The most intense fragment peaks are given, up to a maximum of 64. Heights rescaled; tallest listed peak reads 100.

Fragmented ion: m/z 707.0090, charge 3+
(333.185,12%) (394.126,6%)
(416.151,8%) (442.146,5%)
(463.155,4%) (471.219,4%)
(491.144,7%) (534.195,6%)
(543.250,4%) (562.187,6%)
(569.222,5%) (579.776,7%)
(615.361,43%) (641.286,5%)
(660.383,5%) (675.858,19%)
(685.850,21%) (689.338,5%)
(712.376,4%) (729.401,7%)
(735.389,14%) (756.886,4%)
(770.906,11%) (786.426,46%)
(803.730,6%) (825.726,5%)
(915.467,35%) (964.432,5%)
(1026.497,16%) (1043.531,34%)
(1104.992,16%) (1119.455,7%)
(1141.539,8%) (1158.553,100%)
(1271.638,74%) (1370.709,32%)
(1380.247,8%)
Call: YDDNAAVVIDQEGNPK(cam)GTR - 0.70
Matched peaks: 333.185 y3 | 394.126 b3 | 491.144 b4-NH3 | 562.187 b5-NH3 | 579.776 y10²⁺ | 615.361 y5 | 685.850 y12²⁺ | 712.376 y6-NH3 | 729.401 y6 | 735.389 y13²⁺ | 770.906 y14²⁺ | 786.426 y7 | 915.467 y8 | 964.432 b18-NH3²⁺ | 1026.497 y9-NH3 | 1043.531 y9 | 1141.539 y10-NH3 | 1158.553 y10 | 1271.638 y11 | 1370.709 y12

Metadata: Organism of origin: Arabidopsis thaliana. Conditions of this sample: strain: Col-0; time: 2.5 weeks growth; medium: soil, 16 hour photoperiod. Digestion: trypsin. Instrument used: Q Exactive.